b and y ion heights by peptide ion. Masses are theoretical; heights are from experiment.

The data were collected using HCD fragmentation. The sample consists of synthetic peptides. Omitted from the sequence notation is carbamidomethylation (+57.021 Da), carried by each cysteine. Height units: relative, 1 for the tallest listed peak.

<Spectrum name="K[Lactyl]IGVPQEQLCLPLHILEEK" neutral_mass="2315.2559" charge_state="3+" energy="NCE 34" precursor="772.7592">
<peaks>
  <peak mz="147.113" rel="0.329" ion="y1"/>
  <peak mz="276.155" rel="0.136" ion="y2"/>
  <peak mz="314.207" rel="0.688" ion="b2"/>
  <peak mz="348.208" rel="0.091" ion="b6^2"/>
  <peak mz="371.229" rel="1.000" ion="b3"/>
  <peak mz="384.716" rel="0.052" ion="y6^2"/>
  <peak mz="405.198" rel="0.122" ion="y3"/>
  <peak mz="470.297" rel="0.296" ion="b4"/>
  <peak mz="518.282" rel="0.235" ion="y4"/>
  <peak mz="631.366" rel="0.134" ion="y5"/>
  <peak mz="768.425" rel="0.265" ion="y6"/>
  <peak mz="881.509" rel="0.060" ion="y7"/>
  <peak mz="952.510" rel="0.069" ion="b8"/>
  <peak mz="978.562" rel="0.806" ion="y8"/>
  <peak mz="1091.646" rel="0.180" ion="y9"/>
</peaks>
</Spectrum>

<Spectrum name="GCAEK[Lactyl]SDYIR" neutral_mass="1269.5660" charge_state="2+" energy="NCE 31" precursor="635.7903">
<peaks>
  <peak mz="175.119" rel="0.369" ion="y1"/>
  <peak mz="218.059" rel="0.001" ion="b2"/>
  <peak mz="288.203" rel="0.104" ion="y2"/>
  <peak mz="289.096" rel="0.041" ion="b3"/>
  <peak mz="309.631" rel="0.002" ion="b5^2"/>
  <peak mz="327.166" rel="0.010" ion="y5^2"/>
  <peak mz="418.139" rel="0.048" ion="b4"/>
  <peak mz="427.224" rel="0.115" ion="y6^2"/>
  <peak mz="451.266" rel="0.294" ion="y3"/>
  <peak mz="491.746" rel="0.002" ion="y7^2"/>
  <peak mz="527.264" rel="0.046" ion="y8^2"/>
  <peak mz="566.293" rel="0.228" ion="y4"/>
  <peak mz="618.255" rel="0.015" ion="b5"/>
  <peak mz="653.325" rel="0.991" ion="y5"/>
  <peak mz="820.314" rel="0.002" ion="b7"/>
  <peak mz="853.441" rel="0.789" ion="y6"/>
  <peak mz="982.484" rel="0.735" ion="y7"/>
  <peak mz="1053.521" rel="1.000" ion="y8"/>
</peaks>
</Spectrum>

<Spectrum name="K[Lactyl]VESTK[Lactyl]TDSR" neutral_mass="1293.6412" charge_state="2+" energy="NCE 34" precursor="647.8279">
<peaks>
  <peak mz="175.119" rel="0.023" ion="y1"/>
  <peak mz="262.151" rel="0.247" ion="y2"/>
  <peak mz="300.192" rel="0.182" ion="b2"/>
  <peak mz="339.674" rel="0.002" ion="y5^2"/>
  <peak mz="377.178" rel="0.032" ion="y3"/>
  <peak mz="390.198" rel="0.004" ion="y6^2"/>
  <peak mz="429.234" rel="0.100" ion="b3"/>
  <peak mz="433.714" rel="0.002" ion="y7^2"/>
  <peak mz="478.226" rel="0.071" ion="y4"/>
  <peak mz="516.266" rel="0.010" ion="b4"/>
  <peak mz="547.770" rel="0.002" ion="y9^2"/>
  <peak mz="617.314" rel="0.004" ion="b5"/>
  <peak mz="678.342" rel="0.079" ion="y5"/>
  <peak mz="779.389" rel="0.109" ion="y6"/>
  <peak mz="817.430" rel="0.002" ion="b6"/>
  <peak mz="866.421" rel="0.358" ion="y7"/>
  <peak mz="918.478" rel="0.001" ion="b7"/>
  <peak mz="995.464" rel="1.000" ion="y8"/>
  <peak mz="1033.505" rel="0.003" ion="b8"/>
  <peak mz="1094.532" rel="0.203" ion="y9"/>
</peaks>
</Spectrum>

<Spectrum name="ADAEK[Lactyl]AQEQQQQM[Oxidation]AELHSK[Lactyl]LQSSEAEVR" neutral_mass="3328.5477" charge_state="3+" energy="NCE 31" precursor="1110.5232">
<peaks>
  <peak mz="175.119" rel="0.454" ion="y1"/>
  <peak mz="187.071" rel="0.043" ion="b2"/>
  <peak mz="258.108" rel="0.196" ion="b3"/>
  <peak mz="274.187" rel="0.402" ion="y2"/>
  <peak mz="387.151" rel="0.327" ion="b4"/>
  <peak mz="474.267" rel="0.070" ion="y4"/>
  <peak mz="586.265" rel="0.063" ion="b10^2"/>
  <peak mz="587.267" rel="0.493" ion="b5"/>
  <peak mz="658.304" rel="0.182" ion="b6"/>
  <peak mz="721.865" rel="0.062" ion="y12^2"/>
  <peak mz="777.374" rel="0.272" ion="y7"/>
  <peak mz="778.407" rel="0.302" ion="y13^2"/>
  <peak mz="786.363" rel="0.200" ion="b7"/>
  <peak mz="878.447" rel="0.199" ion="y15^2"/>
  <peak mz="905.432" rel="0.085" ion="y8"/>
  <peak mz="915.405" rel="0.027" ion="b8"/>
  <peak mz="951.965" rel="0.481" ion="y16^2"/>
  <peak mz="1015.994" rel="0.261" ion="y17^2"/>
  <peak mz="1018.516" rel="0.495" ion="y9"/>
  <peak mz="1144.053" rel="0.155" ion="y19^2"/>
  <peak mz="1208.082" rel="0.573" ion="y20^2"/>
  <peak mz="1218.632" rel="0.110" ion="y10"/>
  <peak mz="1272.603" rel="0.596" ion="y21^2"/>
  <peak mz="1305.664" rel="0.043" ion="y11"/>
  <peak mz="1336.633" rel="0.675" ion="y22^2"/>
  <peak mz="1372.151" rel="1.000" ion="y23^2"/>
  <peak mz="1442.723" rel="0.098" ion="y12"/>
  <peak mz="1472.209" rel="0.837" ion="y24^2"/>
  <peak mz="1536.731" rel="0.042" ion="y25^2"/>
  <peak mz="1572.249" rel="0.096" ion="y26^2"/>
  <peak mz="1574.675" rel="0.102" ion="b13"/>
</peaks>
</Spectrum>

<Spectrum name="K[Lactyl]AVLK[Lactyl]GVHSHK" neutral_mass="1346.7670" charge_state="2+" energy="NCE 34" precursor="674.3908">
<peaks>
  <peak mz="147.113" rel="0.157" ion="y1"/>
  <peak mz="272.160" rel="0.599" ion="b2"/>
  <peak mz="284.172" rel="0.089" ion="y2"/>
  <peak mz="371.204" rel="0.146" ion="y3"/>
  <peak mz="371.229" rel="1.000" ion="b3"/>
  <peak mz="432.738" rel="0.030" ion="y7^2"/>
  <peak mz="484.313" rel="0.111" ion="b4"/>
  <peak mz="489.280" rel="0.049" ion="y8^2"/>
  <peak mz="508.263" rel="0.252" ion="y4"/>
  <peak mz="538.814" rel="0.076" ion="y9^2"/>
  <peak mz="574.333" rel="0.062" ion="y10^2"/>
  <peak mz="601.338" rel="0.022" ion="b10^2"/>
  <peak mz="607.331" rel="0.035" ion="y5"/>
  <peak mz="664.353" rel="0.604" ion="y6"/>
  <peak mz="684.429" rel="0.035" ion="b5"/>
  <peak mz="741.451" rel="0.032" ion="b6"/>
  <peak mz="864.469" rel="0.497" ion="y7"/>
  <peak mz="977.553" rel="0.644" ion="y8"/>
  <peak mz="1064.610" rel="0.046" ion="b9"/>
  <peak mz="1076.621" rel="0.568" ion="y9"/>
  <peak mz="1147.658" rel="0.263" ion="y10"/>
</peaks>
</Spectrum>

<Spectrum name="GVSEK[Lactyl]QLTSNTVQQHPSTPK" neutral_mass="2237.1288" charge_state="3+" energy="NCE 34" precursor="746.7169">
<peaks>
  <peak mz="147.113" rel="0.223" ion="y1"/>
  <peak mz="157.097" rel="0.385" ion="b2"/>
  <peak mz="244.129" rel="0.213" ion="b3"/>
  <peak mz="244.166" rel="0.598" ion="y2"/>
  <peak mz="432.245" rel="0.075" ion="y4"/>
  <peak mz="529.298" rel="1.000" ion="y5"/>
  <peak mz="573.288" rel="0.075" ion="b5"/>
  <peak mz="618.820" rel="0.120" ion="y11^2"/>
  <peak mz="662.336" rel="0.125" ion="y12^2"/>
  <peak mz="666.357" rel="0.290" ion="y6"/>
  <peak mz="712.860" rel="0.373" ion="y13^2"/>
  <peak mz="769.402" rel="0.205" ion="y14^2"/>
  <peak mz="794.416" rel="0.160" ion="y7"/>
  <peak mz="833.431" rel="0.067" ion="y15^2"/>
  <peak mz="922.474" rel="0.459" ion="y8"/>
  <peak mz="933.489" rel="0.160" ion="y16^2"/>
  <peak mz="1021.543" rel="0.211" ion="y9"/>
  <peak mz="1041.527" rel="0.093" ion="y18^2"/>
  <peak mz="1122.590" rel="0.253" ion="y10"/>
  <peak mz="1236.633" rel="0.132" ion="y11"/>
  <peak mz="1323.665" rel="0.311" ion="y12"/>
  <peak mz="1424.713" rel="0.230" ion="y13"/>
  <peak mz="1537.797" rel="0.113" ion="y14"/>
</peaks>
</Spectrum>

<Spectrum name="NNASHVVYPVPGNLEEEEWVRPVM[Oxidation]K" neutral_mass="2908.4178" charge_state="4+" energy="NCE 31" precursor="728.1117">
<peaks>
  <peak mz="147.113" rel="0.135" ion="y1"/>
  <peak mz="229.093" rel="0.059" ion="b2"/>
  <peak mz="249.151" rel="0.015" ion="y6^3"/>
  <peak mz="294.148" rel="0.055" ion="y2"/>
  <peak mz="300.130" rel="0.006" ion="b3"/>
  <peak mz="311.178" rel="0.050" ion="y7^3"/>
  <peak mz="361.683" rel="0.069" ion="b7^2"/>
  <peak mz="373.223" rel="0.027" ion="y6^2"/>
  <peak mz="387.162" rel="0.020" ion="b4"/>
  <peak mz="443.214" rel="0.104" ion="b8^2"/>
  <peak mz="466.263" rel="0.032" ion="y7^2"/>
  <peak mz="490.269" rel="0.055" ion="y4"/>
  <peak mz="491.741" rel="0.355" ion="b9^2"/>
  <peak mz="524.221" rel="0.045" ion="b5"/>
  <peak mz="530.784" rel="0.021" ion="y8^2"/>
  <peak mz="541.275" rel="0.029" ion="b10^2"/>
  <peak mz="595.305" rel="0.127" ion="y9^2"/>
  <peak mz="610.301" rel="0.633" ion="y15^3"/>
  <peak mz="618.312" rel="0.044" ion="b12^2"/>
  <peak mz="623.290" rel="0.224" ion="b6"/>
  <peak mz="646.370" rel="0.121" ion="y5"/>
  <peak mz="659.827" rel="0.025" ion="y10^2"/>
  <peak mz="722.358" rel="0.391" ion="b7"/>
  <peak mz="724.348" rel="0.175" ion="y11^2"/>
  <peak mz="745.439" rel="0.063" ion="y6"/>
  <peak mz="780.890" rel="0.104" ion="y12^2"/>
  <peak mz="796.397" rel="0.007" ion="b15^2"/>
  <peak mz="837.911" rel="0.067" ion="y13^2"/>
  <peak mz="866.422" rel="0.250" ion="y14^2"/>
  <peak mz="885.421" rel="0.755" ion="b8"/>
  <peak mz="914.949" rel="1.000" ion="y15^2"/>
  <peak mz="931.518" rel="0.070" ion="y7"/>
  <peak mz="964.483" rel="0.013" ion="y16^2"/>
  <peak mz="982.474" rel="0.055" ion="b9"/>
  <peak mz="1013.009" rel="0.005" ion="y17^2"/>
  <peak mz="1060.561" rel="0.036" ion="y8"/>
  <peak mz="1081.542" rel="0.159" ion="b10"/>
  <peak mz="1094.541" rel="0.077" ion="y18^2"/>
  <peak mz="1189.603" rel="0.075" ion="y9"/>
  <peak mz="1235.617" rel="0.018" ion="b12"/>
  <peak mz="1318.646" rel="0.053" ion="y10"/>
  <peak mz="1447.689" rel="0.061" ion="y11"/>
  <peak mz="1828.890" rel="0.035" ion="y15"/>
</peaks>
</Spectrum>

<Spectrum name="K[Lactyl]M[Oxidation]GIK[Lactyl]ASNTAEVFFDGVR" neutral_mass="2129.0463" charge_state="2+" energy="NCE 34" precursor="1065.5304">
<peaks>
  <peak mz="175.119" rel="1.000" ion="y1"/>
  <peak mz="348.159" rel="0.417" ion="b2"/>
  <peak mz="405.180" rel="0.540" ion="b3"/>
  <peak mz="518.264" rel="0.543" ion="b4"/>
  <peak mz="1140.568" rel="0.379" ion="y10"/>
  <peak mz="1254.611" rel="0.282" ion="y11"/>
  <peak mz="1412.680" rel="0.429" ion="y13"/>
  <peak mz="1612.797" rel="0.297" ion="y14"/>
  <peak mz="1782.902" rel="0.296" ion="y16"/>
</peaks>
</Spectrum>

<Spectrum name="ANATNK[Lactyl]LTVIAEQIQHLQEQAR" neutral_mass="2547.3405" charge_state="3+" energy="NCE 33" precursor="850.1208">
<peaks>
  <peak mz="175.119" rel="0.198" ion="y1"/>
  <peak mz="186.087" rel="0.708" ion="b2"/>
  <peak mz="246.156" rel="0.076" ion="y2"/>
  <peak mz="257.124" rel="0.305" ion="b3"/>
  <peak mz="358.172" rel="0.079" ion="b4"/>
  <peak mz="374.215" rel="0.180" ion="y3"/>
  <peak mz="441.233" rel="0.043" ion="y7^2"/>
  <peak mz="472.215" rel="0.091" ion="b5"/>
  <peak mz="503.257" rel="0.169" ion="y4"/>
  <peak mz="505.262" rel="0.028" ion="y8^2"/>
  <peak mz="561.804" rel="0.036" ion="y9^2"/>
  <peak mz="625.834" rel="0.072" ion="y10^2"/>
  <peak mz="631.316" rel="0.366" ion="y5"/>
  <peak mz="672.331" rel="0.131" ion="b6"/>
  <peak mz="690.355" rel="0.112" ion="y11^2"/>
  <peak mz="725.873" rel="0.465" ion="y12^2"/>
  <peak mz="744.400" rel="0.339" ion="y6"/>
  <peak mz="782.416" rel="0.492" ion="y13^2"/>
  <peak mz="785.415" rel="0.047" ion="b7"/>
  <peak mz="831.950" rel="0.292" ion="y14^2"/>
  <peak mz="881.459" rel="0.628" ion="y7"/>
  <peak mz="882.474" rel="1.000" ion="y15^2"/>
  <peak mz="939.016" rel="0.658" ion="y16^2"/>
  <peak mz="985.531" rel="0.026" ion="b9"/>
  <peak mz="1009.517" rel="0.627" ion="y8"/>
  <peak mz="1039.074" rel="0.207" ion="y17^2"/>
  <peak mz="1088.074" rel="0.058" ion="b19^2"/>
  <peak mz="1096.095" rel="0.149" ion="y18^2"/>
  <peak mz="1122.601" rel="0.315" ion="y9"/>
  <peak mz="1146.619" rel="0.118" ion="y19^2"/>
  <peak mz="1182.137" rel="0.052" ion="y20^2"/>
  <peak mz="1250.660" rel="0.287" ion="y10"/>
  <peak mz="1379.703" rel="0.315" ion="y11"/>
  <peak mz="1450.740" rel="0.569" ion="y12"/>
  <peak mz="1563.824" rel="0.261" ion="y13"/>
  <peak mz="1662.892" rel="0.055" ion="y14"/>
  <peak mz="1763.940" rel="0.114" ion="y15"/>
  <peak mz="1877.024" rel="0.019" ion="y16"/>
</peaks>
</Spectrum>

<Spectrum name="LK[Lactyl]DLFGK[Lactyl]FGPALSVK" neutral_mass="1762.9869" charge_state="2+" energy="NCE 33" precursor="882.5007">
<peaks>
  <peak mz="147.113" rel="0.090" ion="y1"/>
  <peak mz="246.181" rel="0.054" ion="y2"/>
  <peak mz="314.207" rel="0.358" ion="b2"/>
  <peak mz="333.213" rel="0.232" ion="y3"/>
  <peak mz="429.234" rel="1.000" ion="b3"/>
  <peak mz="446.297" rel="0.121" ion="y4"/>
  <peak mz="517.334" rel="0.017" ion="y5"/>
  <peak mz="542.318" rel="0.113" ion="b4"/>
  <peak mz="575.811" rel="0.003" ion="b9^2"/>
  <peak mz="611.845" rel="0.003" ion="y11^2"/>
  <peak mz="614.387" rel="0.247" ion="y6"/>
  <peak mz="671.409" rel="0.510" ion="y7"/>
  <peak mz="689.387" rel="0.035" ion="b5"/>
  <peak mz="746.408" rel="0.040" ion="b6"/>
  <peak mz="818.477" rel="0.485" ion="y8"/>
  <peak mz="946.524" rel="0.030" ion="b7"/>
  <peak mz="1018.593" rel="0.137" ion="y9"/>
  <peak mz="1075.615" rel="0.743" ion="y10"/>
  <peak mz="1093.593" rel="0.013" ion="b8"/>
  <peak mz="1150.614" rel="0.012" ion="b9"/>
  <peak mz="1222.683" rel="0.512" ion="y11"/>
  <peak mz="1318.704" rel="0.010" ion="b11"/>
  <peak mz="1335.767" rel="0.172" ion="y12"/>
  <peak mz="1450.794" rel="0.431" ion="y13"/>
  <peak mz="1650.910" rel="0.009" ion="y14"/>
</peaks>
</Spectrum>